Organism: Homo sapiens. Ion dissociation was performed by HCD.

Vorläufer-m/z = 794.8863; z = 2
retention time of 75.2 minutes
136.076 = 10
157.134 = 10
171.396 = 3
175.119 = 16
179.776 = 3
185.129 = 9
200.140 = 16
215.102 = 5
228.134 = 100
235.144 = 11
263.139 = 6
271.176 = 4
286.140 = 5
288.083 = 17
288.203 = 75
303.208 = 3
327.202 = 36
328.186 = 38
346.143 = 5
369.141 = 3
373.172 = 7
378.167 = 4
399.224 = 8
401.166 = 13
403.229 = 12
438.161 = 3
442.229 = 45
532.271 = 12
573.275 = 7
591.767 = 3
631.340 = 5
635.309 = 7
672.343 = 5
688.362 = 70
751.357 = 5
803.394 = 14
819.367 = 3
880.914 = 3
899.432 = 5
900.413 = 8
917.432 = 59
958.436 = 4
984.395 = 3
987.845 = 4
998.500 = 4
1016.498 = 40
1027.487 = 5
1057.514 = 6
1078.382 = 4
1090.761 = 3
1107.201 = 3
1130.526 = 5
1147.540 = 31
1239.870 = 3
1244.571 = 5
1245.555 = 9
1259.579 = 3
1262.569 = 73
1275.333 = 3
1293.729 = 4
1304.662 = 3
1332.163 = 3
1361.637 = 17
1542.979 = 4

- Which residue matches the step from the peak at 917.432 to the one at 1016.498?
  Spacing 99.066 -> valine (V), residue mass 99.068.

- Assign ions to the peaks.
  175.119 (y1), 288.203 (y2), 403.229 (y3), 532.271 (y4), 631.340 (y5), 688.362 (y6), 803.394 (y7), 917.432 (y8), 1016.498 (y9), 1147.540 (y10), 1262.569 (y11), 1361.637 (y12), 228.134 (b2), 327.202 (b3), 442.229 (b4), 573.275 (b5), 672.343 (b6), 958.436 (b9), 271.176 (y2-NH3), 900.413 (y8-NH3), 998.500 (y9-H2O), 1130.526 (y10-NH3), 200.140 (a2), 215.102 (int. VD), 286.140 (int. GVE), 328.186 (int. LVD), 346.143 (int. VDM), 401.166 (int. DGVE)

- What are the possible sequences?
  (carb)-ALVDMVNDGVEDLR [99%]

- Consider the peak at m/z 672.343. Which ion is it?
  What appears at m/z 672.343 is b6, namely the first 6 residues (ALVDMV), charge 1+.

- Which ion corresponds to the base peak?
  The m/z 228.134 peak is b2, meaning the first 2 residues (AL), charge 1+.